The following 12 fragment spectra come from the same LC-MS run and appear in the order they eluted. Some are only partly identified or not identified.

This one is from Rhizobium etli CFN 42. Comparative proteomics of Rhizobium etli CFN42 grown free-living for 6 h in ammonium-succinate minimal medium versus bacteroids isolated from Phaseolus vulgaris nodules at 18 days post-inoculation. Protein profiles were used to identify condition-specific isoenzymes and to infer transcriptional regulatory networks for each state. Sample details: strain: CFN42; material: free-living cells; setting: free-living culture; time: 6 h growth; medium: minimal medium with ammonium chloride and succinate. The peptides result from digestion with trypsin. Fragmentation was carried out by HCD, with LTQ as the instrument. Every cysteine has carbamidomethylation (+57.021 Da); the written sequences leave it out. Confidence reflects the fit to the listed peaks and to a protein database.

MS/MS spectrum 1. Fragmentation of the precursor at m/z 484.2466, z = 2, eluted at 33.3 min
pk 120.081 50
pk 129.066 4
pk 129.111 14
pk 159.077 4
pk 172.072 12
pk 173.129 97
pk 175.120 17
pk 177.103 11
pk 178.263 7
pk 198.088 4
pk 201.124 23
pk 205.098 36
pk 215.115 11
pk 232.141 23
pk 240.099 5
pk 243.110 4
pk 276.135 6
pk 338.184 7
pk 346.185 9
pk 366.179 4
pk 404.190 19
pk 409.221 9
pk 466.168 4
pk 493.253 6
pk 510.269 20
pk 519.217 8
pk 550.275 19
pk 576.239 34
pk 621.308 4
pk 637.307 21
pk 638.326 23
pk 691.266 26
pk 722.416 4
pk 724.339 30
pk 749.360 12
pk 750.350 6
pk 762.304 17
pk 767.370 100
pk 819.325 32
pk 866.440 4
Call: TVEQTAYR
P(correct): 99%
Could also be: none in contention
Molecular formula: C41H66N12O15; Calculated monoisotopic mass: 966.4771 Da; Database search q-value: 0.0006; Protein match: Probable transcriptional regulator protein, GntR family (RHE_PF00306, Q2JYZ0); Location: 188-195; Measured neutral mass: 966.479 Da
Fragment matches:
pk 120.081 50 [?]
pk 129.066 4 [?]
pk 129.111 14 [?]
pk 159.077 4 [?]
pk 172.072 12 [?]
pk 173.129 97 [a2]
pk 175.120 17 [y1]
pk 177.103 11 [?]
pk 178.263 7 [?]
pk 198.088 4 [?]
pk 201.124 23 [b2]
pk 205.098 36 [?]
pk 215.115 11 [?]
pk 232.141 23 [?]
pk 240.099 5 [?]
pk 243.110 4 [?]
pk 276.135 6 [?]
pk 338.184 7 [y2]
pk 346.185 9 [?]
pk 366.179 4 [?]
pk 404.190 19 [?]
pk 409.221 9 [y3]
pk 466.168 4 [?]
pk 493.253 6 [?]
pk 510.269 20 [y4]
pk 519.217 8 [?]
pk 550.275 19 [?]
pk 576.239 34 [?]
pk 621.308 4 [y5-NH3]
pk 637.307 21 [?]
pk 638.326 23 [y5]
pk 691.266 26 [?]
pk 722.416 4 [?]
pk 724.339 30 [?]
pk 749.360 12 [y6-H2O]
pk 750.350 6 [y6-NH3]
pk 762.304 17 [?]
pk 767.370 100 [y6]
pk 819.325 32 [?]
pk 866.440 4 [y7]
Likely also present: FGADGDGDGR (2+, m/z 483.70): b2 205.098, y2 232.141, b3 276.135, y4 404.190, y5 519.217, y6 576.239, y7 691.266, y8 762.304, y9 819.325

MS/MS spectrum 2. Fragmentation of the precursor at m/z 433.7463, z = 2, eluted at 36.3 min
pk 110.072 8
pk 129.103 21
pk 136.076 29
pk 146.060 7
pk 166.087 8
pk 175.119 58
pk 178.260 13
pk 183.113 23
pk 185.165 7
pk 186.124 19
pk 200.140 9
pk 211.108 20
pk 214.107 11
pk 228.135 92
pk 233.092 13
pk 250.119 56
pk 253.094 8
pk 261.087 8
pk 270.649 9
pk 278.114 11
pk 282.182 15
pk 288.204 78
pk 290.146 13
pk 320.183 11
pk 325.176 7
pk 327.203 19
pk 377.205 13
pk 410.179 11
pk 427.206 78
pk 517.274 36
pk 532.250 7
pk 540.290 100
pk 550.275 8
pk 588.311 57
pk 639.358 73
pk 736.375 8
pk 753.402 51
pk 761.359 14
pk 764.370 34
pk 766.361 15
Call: LNVIHDR
P(correct): 99%
Could also be: none in contention
Molecular formula: C37H63N13O11; Calculated monoisotopic mass: 865.4770 Da; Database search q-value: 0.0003; Protein match: Ferredoxin oxidase protein (RHE_PD00292, Q8KLH4); Location: 405-411; Measured neutral mass: 865.478 Da
Fragment matches:
pk 110.072 8 [imm(H)]
pk 129.103 21 [?]
pk 136.076 29 [?]
pk 146.060 7 [?]
pk 166.087 8 [?]
pk 175.119 58 [y1]
pk 178.260 13 [?]
pk 183.113 23 [?]
pk 185.165 7 [?]
pk 186.124 19 [?]
pk 200.140 9 [a2]
pk 211.108 20 [b2-NH3]
pk 214.107 11 [?]
pk 228.135 92 [b2]
pk 233.092 13 [?]
pk 250.119 56 [?]
pk 253.094 8 [int HD]
pk 261.087 8 [?]
pk 270.649 9 [y4^2]
pk 278.114 11 [?]
pk 282.182 15 [?]
pk 288.204 78 [?]
pk 290.146 13 [y2]
pk 320.183 11 [y5^2]
pk 325.176 7 [?]
pk 327.203 19 [b3]
pk 377.205 13 [y6^2]
pk 410.179 11 [y3-NH3]
pk 427.206 78 [y3]
pk 517.274 36 [?]
pk 532.250 7 [?]
pk 540.290 100 [y4]
pk 550.275 8 [?]
pk 588.311 57 [?]
pk 639.358 73 [y5]
pk 736.375 8 [y6-NH3]
pk 753.402 51 [y6]
pk 761.359 14 [?]
pk 764.370 34 [?]
pk 766.361 15 [?]

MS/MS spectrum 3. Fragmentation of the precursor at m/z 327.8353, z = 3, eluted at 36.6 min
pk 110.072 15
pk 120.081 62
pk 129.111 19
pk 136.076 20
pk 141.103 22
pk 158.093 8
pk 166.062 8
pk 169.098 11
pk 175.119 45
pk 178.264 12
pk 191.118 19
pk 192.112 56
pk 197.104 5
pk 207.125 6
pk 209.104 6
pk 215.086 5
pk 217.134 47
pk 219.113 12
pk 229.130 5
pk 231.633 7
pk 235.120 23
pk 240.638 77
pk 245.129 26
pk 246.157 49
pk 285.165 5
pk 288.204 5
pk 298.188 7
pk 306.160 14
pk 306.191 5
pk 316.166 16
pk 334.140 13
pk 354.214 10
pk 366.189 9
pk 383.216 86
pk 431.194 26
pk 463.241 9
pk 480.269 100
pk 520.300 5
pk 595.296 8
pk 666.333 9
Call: APFADPHAR
P(correct): 99%
Could also be: none in contention
Molecular formula: C44H64N14O12; Calculated monoisotopic mass: 980.4828 Da; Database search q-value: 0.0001; Protein match: L-ribulokinase protein (rtlK, Q2K6L9); Location: 391-399; Measured neutral mass: 980.484 Da
Fragment matches:
pk 110.072 15 [imm(H)]
pk 120.081 62 [imm(F)]
pk 129.111 19 [?]
pk 136.076 20 [?]
pk 141.103 22 [a2]
pk 158.093 8 [y1-NH3]
pk 166.062 8 [?]
pk 169.098 11 [b2]
pk 175.119 45 [y1]
pk 178.264 12 [?]
pk 191.118 19 [int FA-CO]
pk 192.112 56 [y3^2]
pk 197.104 5 [?]
pk 207.125 6 [int PH-CO]
pk 209.104 6 [int HA]
pk 215.086 5 [?]
pk 217.134 47 [int PF-CO]
pk 219.113 12 [int FA]
pk 229.130 5 [y2-NH3]
pk 231.633 7 [?]
pk 235.120 23 [int PH]
pk 240.638 77 [y4^2]
pk 245.129 26 [int PF]
pk 246.157 49 [y2]
pk 285.165 5 [?]
pk 288.204 5 [?]
pk 298.188 7 [?]
pk 306.160 14 [?]
pk 306.191 5 [?]
pk 316.166 16 [b3]
pk 334.140 13 [int FAD]
pk 354.214 10 [?]
pk 366.189 9 [y3-NH3]
pk 383.216 86 [y3]
pk 431.194 26 [int PFAD]
pk 463.241 9 [y4-NH3]
pk 480.269 100 [y4]
pk 520.300 5 [?]
pk 595.296 8 [y5]
pk 666.333 9 [y6]

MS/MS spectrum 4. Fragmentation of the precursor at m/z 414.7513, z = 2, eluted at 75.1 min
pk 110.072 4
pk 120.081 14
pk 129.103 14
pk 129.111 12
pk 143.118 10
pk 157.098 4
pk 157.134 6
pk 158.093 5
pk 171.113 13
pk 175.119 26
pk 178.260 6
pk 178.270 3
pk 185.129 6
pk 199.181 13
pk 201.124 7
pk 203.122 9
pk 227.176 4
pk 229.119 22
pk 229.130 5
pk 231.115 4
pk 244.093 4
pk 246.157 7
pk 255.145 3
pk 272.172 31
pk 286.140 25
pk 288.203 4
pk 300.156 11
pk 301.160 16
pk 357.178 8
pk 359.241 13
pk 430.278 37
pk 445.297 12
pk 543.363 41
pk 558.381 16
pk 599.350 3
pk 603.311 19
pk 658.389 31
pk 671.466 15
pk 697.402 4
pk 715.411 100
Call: IGDLAIAR
P(correct): 99%
Could also be: none in contention
Molecular formula: C36H65N11O11; Calculated monoisotopic mass: 827.4865 Da; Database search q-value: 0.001; Protein match: Molybdopterin synthase catalytic subunit (moaE, Q2KA57); Location: 66-73; Measured neutral mass: 827.488 Da
Fragment matches:
pk 110.072 4 [?]
pk 120.081 14 [?]
pk 129.103 14 [?]
pk 129.111 12 [?]
pk 143.118 10 [a2]
pk 157.098 4 [?]
pk 157.134 6 [int LA-CO]
pk 158.093 5 [y1-NH3]
pk 171.113 13 [b2]
pk 175.119 26 [y1]
pk 178.260 6 [?]
pk 178.270 3 [?]
pk 185.129 6 [int LA]
pk 199.181 13 [?]
pk 201.124 7 [int DL-CO]
pk 203.122 9 [?]
pk 227.176 4 [?]
pk 229.119 22 [int DL]
pk 229.130 5 [y2-NH3]
pk 231.115 4 [?]
pk 244.093 4 [?]
pk 246.157 7 [y2]
pk 255.145 3 [?]
pk 272.172 31 [?]
pk 286.140 25 [b3]
pk 288.203 4 [?]
pk 300.156 11 [int DLA]
pk 301.160 16 [?]
pk 357.178 8 [int GDLA]
pk 359.241 13 [y3]
pk 430.278 37 [y4]
pk 445.297 12 [?]
pk 543.363 41 [y5]
pk 558.381 16 [?]
pk 599.350 3 [?]
pk 603.311 19 [?]
pk 658.389 31 [y6]
pk 671.466 15 [?]
pk 697.402 4 [y7-H2O]
pk 715.411 100 [y7]

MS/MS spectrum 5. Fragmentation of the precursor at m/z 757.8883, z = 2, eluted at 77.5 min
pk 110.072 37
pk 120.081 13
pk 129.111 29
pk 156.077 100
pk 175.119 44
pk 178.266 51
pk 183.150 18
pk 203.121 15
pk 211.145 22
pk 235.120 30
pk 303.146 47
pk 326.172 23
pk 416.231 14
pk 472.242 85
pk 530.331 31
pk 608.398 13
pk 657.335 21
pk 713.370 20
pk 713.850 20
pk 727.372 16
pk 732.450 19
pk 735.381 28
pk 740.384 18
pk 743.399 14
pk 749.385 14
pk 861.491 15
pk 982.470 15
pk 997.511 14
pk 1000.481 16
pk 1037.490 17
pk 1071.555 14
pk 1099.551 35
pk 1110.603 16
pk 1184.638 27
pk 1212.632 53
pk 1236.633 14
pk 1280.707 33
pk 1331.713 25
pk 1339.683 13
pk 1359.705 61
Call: RAVGASDQGASVLFH
P(correct): 90%
Could also be: none in contention
Molecular formula: C65H103N21O21; Calculated monoisotopic mass: 1513.7637 Da; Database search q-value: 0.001; Protein match: Phosphogluconate dehydratase (edd, Q2KCB8); Location: 592-606; Measured neutral mass: 1513.762 Da
Fragment matches:
pk 110.072 37 [imm(H)]
pk 120.081 13 [imm(F)]
pk 129.111 29 [?]
pk 156.077 100 [y1]
pk 175.119 44 [?]
pk 178.266 51 [?]
pk 183.150 18 [?]
pk 203.121 15 [?]
pk 211.145 22 [?]
pk 235.120 30 [?]
pk 303.146 47 [y2]
pk 326.172 23 [?]
pk 416.231 14 [y3]
pk 472.242 85 [?]
pk 530.331 31 [?]
pk 608.398 13 [?]
pk 657.335 21 [b7]
pk 713.370 20 [?]
pk 713.850 20 [?]
pk 727.372 16 [?]
pk 732.450 19 [?]
pk 735.381 28 [?]
pk 740.384 18 [?]
pk 743.399 14 [?]
pk 749.385 14 [precursor-NH3^2]
pk 861.491 15 [?]
pk 982.470 15 [b11-H2O]
pk 997.511 14 [?]
pk 1000.481 16 [b11]
pk 1037.490 17 [?]
pk 1071.555 14 [a12]
pk 1099.551 35 [b12]
pk 1110.603 16 [?]
pk 1184.638 27 [a13]
pk 1212.632 53 [b13]
pk 1236.633 14 [?]
pk 1280.707 33 [?]
pk 1331.713 25 [a14]
pk 1339.683 13 [?]
pk 1359.705 61 [b14]

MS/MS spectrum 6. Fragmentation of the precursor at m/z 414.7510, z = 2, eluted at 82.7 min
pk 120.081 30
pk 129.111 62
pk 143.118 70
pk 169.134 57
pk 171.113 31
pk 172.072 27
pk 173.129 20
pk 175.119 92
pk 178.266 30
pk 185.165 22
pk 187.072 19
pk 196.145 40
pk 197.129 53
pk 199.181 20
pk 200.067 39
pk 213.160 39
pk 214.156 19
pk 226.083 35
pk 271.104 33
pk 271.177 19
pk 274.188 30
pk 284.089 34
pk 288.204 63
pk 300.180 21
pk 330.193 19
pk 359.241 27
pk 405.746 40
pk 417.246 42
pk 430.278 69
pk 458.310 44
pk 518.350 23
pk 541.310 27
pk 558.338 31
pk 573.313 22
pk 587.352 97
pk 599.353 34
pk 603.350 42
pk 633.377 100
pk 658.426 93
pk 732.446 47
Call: QLGLEIR
P(correct): 90%
Could also be: none in contention
Molecular formula: C36H65N11O11; Calculated monoisotopic mass: 827.4865 Da; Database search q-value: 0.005; Protein match: Hypothetical conserved protein (RHE_PE00010, Q2K005); Location: 1114-1120; Measured neutral mass: 827.487 Da
Fragment matches:
pk 120.081 30 [?]
pk 129.111 62 [?]
pk 143.118 70 [?]
pk 169.134 57 [?]
pk 171.113 31 [?]
pk 172.072 27 [?]
pk 173.129 20 [?]
pk 175.119 92 [y1]
pk 178.266 30 [?]
pk 185.165 22 [?]
pk 187.072 19 [?]
pk 196.145 40 [?]
pk 197.129 53 [?]
pk 199.181 20 [?]
pk 200.067 39 [?]
pk 213.160 39 [?]
pk 214.156 19 [a2]
pk 226.083 35 [?]
pk 271.104 33 [?]
pk 271.177 19 [a3]
pk 274.188 30 [?]
pk 284.089 34 [?]
pk 288.204 63 [y2]
pk 300.180 21 [?]
pk 330.193 19 [?]
pk 359.241 27 [?]
pk 405.746 40 [precursor-H2O^2]
pk 417.246 42 [y3]
pk 430.278 69 [?]
pk 458.310 44 [?]
pk 518.350 23 [?]
pk 541.310 27 [?]
pk 558.338 31 [?]
pk 573.313 22 [?]
pk 587.352 97 [y5]
pk 599.353 34 [?]
pk 603.350 42 [?]
pk 633.377 100 [?]
pk 658.426 93 [?]
pk 732.446 47 [?]

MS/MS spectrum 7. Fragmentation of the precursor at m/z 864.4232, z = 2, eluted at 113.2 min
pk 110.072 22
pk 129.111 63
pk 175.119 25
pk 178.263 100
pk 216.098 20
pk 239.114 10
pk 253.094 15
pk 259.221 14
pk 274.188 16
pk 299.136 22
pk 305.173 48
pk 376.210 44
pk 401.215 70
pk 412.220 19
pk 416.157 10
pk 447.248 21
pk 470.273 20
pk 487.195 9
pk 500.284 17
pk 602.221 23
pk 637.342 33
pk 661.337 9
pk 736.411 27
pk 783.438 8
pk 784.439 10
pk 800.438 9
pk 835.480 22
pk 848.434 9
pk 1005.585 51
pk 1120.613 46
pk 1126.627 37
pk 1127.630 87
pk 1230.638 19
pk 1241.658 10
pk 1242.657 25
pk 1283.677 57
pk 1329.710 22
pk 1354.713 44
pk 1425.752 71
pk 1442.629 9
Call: ADYHDPFVAEIPPTR
P(correct): 90%
Could also be: none in contention
Molecular formula: C79H114N20O24; Calculated monoisotopic mass: 1726.8315 Da; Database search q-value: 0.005; Protein match: Probable UDP-glucose 6-dehydrogenase/GDP-mannose 6-dehydrogenase protein (RHE_PE00044, Q2K037); Location: 496-510; Measured neutral mass: 1726.832 Da
Fragment matches:
pk 110.072 22 [imm(H)]
pk 129.111 63 [?]
pk 175.119 25 [y1]
pk 178.263 100 [?]
pk 216.098 20 [?]
pk 239.114 10 [?]
pk 253.094 15 [?]
pk 259.221 14 [?]
pk 274.188 16 [?]
pk 299.136 22 [?]
pk 305.173 48 [?]
pk 376.210 44 [?]
pk 401.215 70 [?]
pk 412.220 19 [?]
pk 416.157 10 [?]
pk 447.248 21 [?]
pk 470.273 20 [y4]
pk 487.195 9 [b4]
pk 500.284 17 [?]
pk 602.221 23 [b5]
pk 637.342 33 [?]
pk 661.337 9 [?]
pk 736.411 27 [?]
pk 783.438 8 [y7]
pk 784.439 10 [?]
pk 800.438 9 [?]
pk 835.480 22 [?]
pk 848.434 9 [?]
pk 1005.585 51 [?]
pk 1120.613 46 [?]
pk 1126.627 37 [y10]
pk 1127.630 87 [?]
pk 1230.638 19 [?]
pk 1241.658 10 [y11]
pk 1242.657 25 [?]
pk 1283.677 57 [?]
pk 1329.710 22 [?]
pk 1354.713 44 [?]
pk 1425.752 71 [?]
pk 1442.629 9 [?]

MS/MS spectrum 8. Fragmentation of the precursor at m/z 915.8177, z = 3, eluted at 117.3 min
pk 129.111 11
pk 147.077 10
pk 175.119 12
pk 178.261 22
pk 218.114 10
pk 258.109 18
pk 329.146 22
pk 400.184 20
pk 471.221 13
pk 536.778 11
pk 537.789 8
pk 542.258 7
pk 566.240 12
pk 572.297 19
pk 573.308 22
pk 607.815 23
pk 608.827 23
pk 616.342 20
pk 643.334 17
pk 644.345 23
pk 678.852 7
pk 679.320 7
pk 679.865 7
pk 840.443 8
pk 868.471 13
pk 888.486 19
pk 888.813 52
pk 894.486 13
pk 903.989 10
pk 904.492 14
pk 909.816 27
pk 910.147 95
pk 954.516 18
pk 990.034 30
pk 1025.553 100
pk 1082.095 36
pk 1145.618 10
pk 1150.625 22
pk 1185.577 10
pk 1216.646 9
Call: QVAM[+15.9949]HIAATAPLAIRPEEVDAAVAER
P(correct): 90%
Could also be: none in contention
Molecular formula: C118H197N35O38S; Calculated monoisotopic mass: 2744.4279 Da; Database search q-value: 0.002; Protein match: Elongation factor Ts (tsf, Q2K8Y6); Location: 188-213; Measured neutral mass: 2744.431 Da
Fragment matches:
pk 129.111 11 [?]
pk 147.077 10 [?]
pk 175.119 12 [y1]
pk 178.261 22 [?]
pk 218.114 10 [?]
pk 258.109 18 [int DAA]
pk 329.146 22 [?]
pk 400.184 20 [?]
pk 471.221 13 [?]
pk 536.778 11 [?]
pk 537.789 8 [?]
pk 542.258 7 [?]
pk 566.240 12 [b5-NH3]
pk 572.297 19 [?]
pk 573.308 22 [?]
pk 607.815 23 [?]
pk 608.827 23 [?]
pk 616.342 20 [y6]
pk 643.334 17 [?]
pk 644.345 23 [?]
pk 678.852 7 [?]
pk 679.320 7 [b6-NH3]
pk 679.865 7 [?]
pk 840.443 8 [?]
pk 868.471 13 [y16^2]
pk 888.486 19 [?]
pk 888.813 52 [?]
pk 894.486 13 [precursor-CH4SO^3]
pk 903.989 10 [y17^2]
pk 904.492 14 [y17^2 isotope]
pk 909.816 27 [precursor-H2O^3]
pk 910.147 95 [precursor-NH3^3]
pk 954.516 18 [y18^2]
pk 990.034 30 [y19^2]
pk 1025.553 100 [y20^2]
pk 1082.095 36 [y21^2]
pk 1145.618 10 [?]
pk 1150.625 22 [y22^2]
pk 1185.577 10 [y11]
pk 1216.646 9 [?]

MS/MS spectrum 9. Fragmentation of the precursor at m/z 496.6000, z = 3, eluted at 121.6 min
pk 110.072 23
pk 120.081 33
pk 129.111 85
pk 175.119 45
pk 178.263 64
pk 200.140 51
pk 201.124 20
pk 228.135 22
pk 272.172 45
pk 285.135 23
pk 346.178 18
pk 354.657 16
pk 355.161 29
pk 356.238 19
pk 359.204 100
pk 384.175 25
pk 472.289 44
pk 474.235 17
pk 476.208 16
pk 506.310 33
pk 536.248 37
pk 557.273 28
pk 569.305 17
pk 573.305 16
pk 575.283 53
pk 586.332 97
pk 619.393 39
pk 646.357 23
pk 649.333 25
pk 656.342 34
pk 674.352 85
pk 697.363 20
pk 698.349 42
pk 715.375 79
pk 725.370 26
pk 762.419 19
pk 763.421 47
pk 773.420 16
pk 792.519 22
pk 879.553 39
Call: TPFTGAVVENLSPR
P(correct): 99%
Could also be: none in contention
Molecular formula: C66H106N18O21; Calculated monoisotopic mass: 1486.7780 Da; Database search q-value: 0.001; Protein match: Serine protease DO-like protein (degPch3, Q2K9I4); Location: 340-353; Measured neutral mass: 1486.778 Da
Fragment matches:
pk 110.072 23 [?]
pk 120.081 33 [imm(F)]
pk 129.111 85 [?]
pk 175.119 45 [y1]
pk 178.263 64 [?]
pk 200.140 51 [?]
pk 201.124 20 [int LS]
pk 228.135 22 [y4-NH3^2]
pk 272.172 45 [y2]
pk 285.135 23 [?]
pk 346.178 18 [b3]
pk 354.657 16 [?]
pk 355.161 29 [?]
pk 356.238 19 [?]
pk 359.204 100 [y3]
pk 384.175 25 [?]
pk 472.289 44 [y4]
pk 474.235 17 [int PFTGA]
pk 476.208 16 [?]
pk 506.310 33 [?]
pk 536.248 37 [?]
pk 557.273 28 [b6-H2O]
pk 569.305 17 [y5-NH3]
pk 573.305 16 [int PFTGAV]
pk 575.283 53 [b6]
pk 586.332 97 [y5]
pk 619.393 39 [?]
pk 646.357 23 [a7]
pk 649.333 25 [?]
pk 656.342 34 [b7-H2O]
pk 674.352 85 [b7]
pk 697.363 20 [y6-H2O]
pk 698.349 42 [y6-NH3]
pk 715.375 79 [y6]
pk 725.370 26 [?]
pk 762.419 19 [?]
pk 763.421 47 [?]
pk 773.420 16 [b8]
pk 792.519 22 [?]
pk 879.553 39 [?]

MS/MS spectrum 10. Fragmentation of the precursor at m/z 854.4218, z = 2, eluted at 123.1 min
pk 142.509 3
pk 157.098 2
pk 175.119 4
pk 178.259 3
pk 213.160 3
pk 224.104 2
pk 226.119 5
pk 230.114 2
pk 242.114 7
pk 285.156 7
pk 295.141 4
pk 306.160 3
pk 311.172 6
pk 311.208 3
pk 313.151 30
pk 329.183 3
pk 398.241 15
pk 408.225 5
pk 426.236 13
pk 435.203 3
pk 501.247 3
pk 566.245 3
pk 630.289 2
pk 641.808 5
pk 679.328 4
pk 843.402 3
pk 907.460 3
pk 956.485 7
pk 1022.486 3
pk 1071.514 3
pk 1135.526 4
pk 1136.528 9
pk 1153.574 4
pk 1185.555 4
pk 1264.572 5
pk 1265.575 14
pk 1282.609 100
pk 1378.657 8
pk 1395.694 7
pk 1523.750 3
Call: SPGAIPNDLNVEYYR
P(correct): 99%
Could also be: none in contention
Molecular formula: C76H114N20O25; Calculated monoisotopic mass: 1706.8264 Da; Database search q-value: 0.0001; Protein match: Glycerol trinitrate reductase protein (nerA, Q2K5Z0); Location: 58-72; Measured neutral mass: 1706.829 Da
Fragment matches:
pk 142.509 3 [?]
pk 157.098 2 [a2]
pk 175.119 4 [y1]
pk 178.259 3 [?]
pk 213.160 3 [?]
pk 224.104 2 [b3-H2O]
pk 226.119 5 [int PGA]
pk 230.114 2 [?]
pk 242.114 7 [b3]
pk 285.156 7 [a4]
pk 295.141 4 [b4-H2O]
pk 306.160 3 [?]
pk 311.172 6 [?]
pk 311.208 3 [?]
pk 313.151 30 [b4]
pk 329.183 3 [?]
pk 398.241 15 [a5]
pk 408.225 5 [b5-H2O]
pk 426.236 13 [b5]
pk 435.203 3 [?]
pk 501.247 3 [y3]
pk 566.245 3 [?]
pk 630.289 2 [y4]
pk 641.808 5 [y10^2]
pk 679.328 4 [?]
pk 843.402 3 [y6]
pk 907.460 3 [?]
pk 956.485 7 [y7]
pk 1022.486 3 [?]
pk 1071.514 3 [y8]
pk 1135.526 4 [?]
pk 1136.528 9 [?]
pk 1153.574 4 [?]
pk 1185.555 4 [y9]
pk 1264.572 5 [?]
pk 1265.575 14 [y10-NH3]
pk 1282.609 100 [y10]
pk 1378.657 8 [y11-NH3]
pk 1395.694 7 [y11]
pk 1523.750 3 [y13]
Likely also present: VTQLENDQVLMEMR (2+, m/z 853.42): y2 306.160, b3 329.183, y3 435.203, y4 566.245, y5 679.328, y9 1135.526, y10 1264.572

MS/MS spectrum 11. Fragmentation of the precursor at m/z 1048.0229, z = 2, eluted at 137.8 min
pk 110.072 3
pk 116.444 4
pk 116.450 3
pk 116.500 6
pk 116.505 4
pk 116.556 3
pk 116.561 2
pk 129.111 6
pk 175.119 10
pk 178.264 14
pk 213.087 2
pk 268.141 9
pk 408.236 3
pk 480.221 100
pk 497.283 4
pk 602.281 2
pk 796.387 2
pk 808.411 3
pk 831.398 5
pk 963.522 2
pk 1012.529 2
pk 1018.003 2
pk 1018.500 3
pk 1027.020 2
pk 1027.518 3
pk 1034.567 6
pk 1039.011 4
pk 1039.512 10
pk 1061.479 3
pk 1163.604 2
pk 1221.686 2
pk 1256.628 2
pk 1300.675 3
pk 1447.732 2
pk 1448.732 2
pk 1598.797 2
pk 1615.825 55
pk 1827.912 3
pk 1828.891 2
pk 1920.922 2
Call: [-17.0265]-QRPDPAFHEAALFGAISER
P(correct): 99%
Could also be: none in contention
Molecular formula: C94H139N27O28; Calculated monoisotopic mass: 2094.0283 Da; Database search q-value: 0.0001; Protein match: Probable 3-oxoacyl-(Acyl-carrier-protein) synthase II protein (RHE_CH02475, Q2K7D4); Location: 142-160; Measured neutral mass: 2094.031 Da
Fragment matches:
pk 110.072 3 [imm(H)]
pk 116.444 4 [?]
pk 116.450 3 [?]
pk 116.500 6 [?]
pk 116.505 4 [?]
pk 116.556 3 [?]
pk 116.561 2 [?]
pk 129.111 6 [?]
pk 175.119 10 [y1]
pk 178.264 14 [?]
pk 213.087 2 [int PD]
pk 268.141 9 [b2]
pk 408.236 3 [?]
pk 480.221 100 [b4]
pk 497.283 4 [?]
pk 602.281 2 [b11^2]
pk 796.387 2 [b15^2]
pk 808.411 3 [y15^2]
pk 831.398 5 [?]
pk 963.522 2 [y9]
pk 1012.529 2 [?]
pk 1018.003 2 [?]
pk 1018.500 3 [?]
pk 1027.020 2 [?]
pk 1027.518 3 [?]
pk 1034.567 6 [y10]
pk 1039.011 4 [precursor-H2O^2]
pk 1039.512 10 [precursor-NH3^2]
pk 1061.479 3 [b9]
pk 1163.604 2 [y11]
pk 1221.686 2 [?]
pk 1256.628 2 [?]
pk 1300.675 3 [y12]
pk 1447.732 2 [y13]
pk 1448.732 2 [y13 isotope]
pk 1598.797 2 [y15-NH3]
pk 1615.825 55 [y15]
pk 1827.912 3 [y17]
pk 1828.891 2 [?]
pk 1920.922 2 [b18]

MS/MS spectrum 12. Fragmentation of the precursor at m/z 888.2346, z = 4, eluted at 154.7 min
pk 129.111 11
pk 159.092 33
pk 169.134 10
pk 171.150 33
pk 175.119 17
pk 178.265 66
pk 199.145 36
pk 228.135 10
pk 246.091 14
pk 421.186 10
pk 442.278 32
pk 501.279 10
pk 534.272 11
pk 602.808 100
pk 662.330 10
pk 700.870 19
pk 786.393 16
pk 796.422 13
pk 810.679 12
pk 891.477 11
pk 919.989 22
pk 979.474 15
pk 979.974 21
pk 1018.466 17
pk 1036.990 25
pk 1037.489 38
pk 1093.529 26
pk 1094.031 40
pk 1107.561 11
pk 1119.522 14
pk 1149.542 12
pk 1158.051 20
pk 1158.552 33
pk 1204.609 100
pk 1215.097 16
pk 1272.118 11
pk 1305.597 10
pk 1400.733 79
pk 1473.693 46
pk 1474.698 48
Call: VVLGPGTGLGVGGLVHAQHTWIPVPGEGGHIDLGPR
P(correct): 60%
Could also be: none in contention
Measured neutral mass: 3548.909 Da
Fragment matches:
pk 129.111 11 [?]
pk 159.092 33 [imm(W)]
pk 169.134 10 [?]
pk 171.150 33 [a2]
pk 175.119 17 [y1]
pk 178.265 66 [?]
pk 199.145 36 [b2]
pk 228.135 10 [int GLG]
pk 246.091 14 [?]
pk 421.186 10 [?]
pk 442.278 32 [y4]
pk 501.279 10 [?]
pk 534.272 11 [?]
pk 602.808 100 [y12^2]
pk 662.330 10 [?]
pk 700.870 19 [y14^2]
pk 786.393 16 [?]
pk 796.422 13 [?]
pk 810.679 12 [?]
pk 891.477 11 [?]
pk 919.989 22 [?]
pk 979.474 15 [?]
pk 979.974 21 [?]
pk 1018.466 17 [?]
pk 1036.990 25 [?]
pk 1037.489 38 [?]
pk 1093.529 26 [?]
pk 1094.031 40 [?]
pk 1107.561 11 [y11]
pk 1119.522 14 [?]
pk 1149.542 12 [?]
pk 1158.051 20 [?]
pk 1158.552 33 [?]
pk 1204.609 100 [y12]
pk 1215.097 16 [?]
pk 1272.118 11 [?]
pk 1305.597 10 [?]
pk 1400.733 79 [y14]
pk 1473.693 46 [?]
pk 1474.698 48 [?]